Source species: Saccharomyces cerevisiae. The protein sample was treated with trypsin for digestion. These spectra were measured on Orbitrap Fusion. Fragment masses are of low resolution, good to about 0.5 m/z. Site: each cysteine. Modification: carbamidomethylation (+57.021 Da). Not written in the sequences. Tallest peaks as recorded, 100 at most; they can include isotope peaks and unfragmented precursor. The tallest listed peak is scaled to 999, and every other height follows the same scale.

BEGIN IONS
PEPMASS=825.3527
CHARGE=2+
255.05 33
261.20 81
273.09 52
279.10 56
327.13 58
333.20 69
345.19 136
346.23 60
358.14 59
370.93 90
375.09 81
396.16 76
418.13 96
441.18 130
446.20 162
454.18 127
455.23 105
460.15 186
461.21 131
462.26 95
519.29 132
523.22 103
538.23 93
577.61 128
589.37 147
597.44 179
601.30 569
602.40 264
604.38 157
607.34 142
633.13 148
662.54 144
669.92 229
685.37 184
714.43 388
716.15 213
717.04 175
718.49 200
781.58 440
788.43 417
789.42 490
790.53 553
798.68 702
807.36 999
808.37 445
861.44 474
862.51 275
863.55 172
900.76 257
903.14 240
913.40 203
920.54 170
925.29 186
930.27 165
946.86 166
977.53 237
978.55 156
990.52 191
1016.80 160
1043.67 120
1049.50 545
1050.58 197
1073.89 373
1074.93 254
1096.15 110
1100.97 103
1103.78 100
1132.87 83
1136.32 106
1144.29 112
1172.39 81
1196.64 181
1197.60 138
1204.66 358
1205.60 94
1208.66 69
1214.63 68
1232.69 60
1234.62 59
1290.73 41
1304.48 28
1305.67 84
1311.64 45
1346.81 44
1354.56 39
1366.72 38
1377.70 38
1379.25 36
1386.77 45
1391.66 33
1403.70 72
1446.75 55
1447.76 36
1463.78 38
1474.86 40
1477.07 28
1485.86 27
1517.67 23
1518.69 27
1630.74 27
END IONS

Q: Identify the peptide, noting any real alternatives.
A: TDEGGEAEFIFGTYN, 0.99

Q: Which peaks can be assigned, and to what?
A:
mz,ion
601.30,y5
1049.50,b10
789.42,b8
861.44,y7
714.43,y6
862.51,y7 isotope
602.40,y5 isotope
1050.58,b10 isotope
990.52,y8
460.15,b5
1196.64,b11
589.37,b6
1197.60,b11 isotope
454.18,y4
279.10,y2-NH3
1354.56,b13
1304.48,y12
1518.69,b14 isotope
1517.67,b14

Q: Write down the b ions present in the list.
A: b5, b6, b8, b10, b11, b13 and b14.

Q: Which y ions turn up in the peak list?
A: y4, y5, y6, y7, y8 and y12.

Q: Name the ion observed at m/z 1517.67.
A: The ion at m/z 1517.67 is b14, corresponding to the first 14 residues (TDEGGEAEFIFGTY), charge 1+.

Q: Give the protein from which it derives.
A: Actin-related protein 7 (ARP7, Q12406), residues 39 to 53.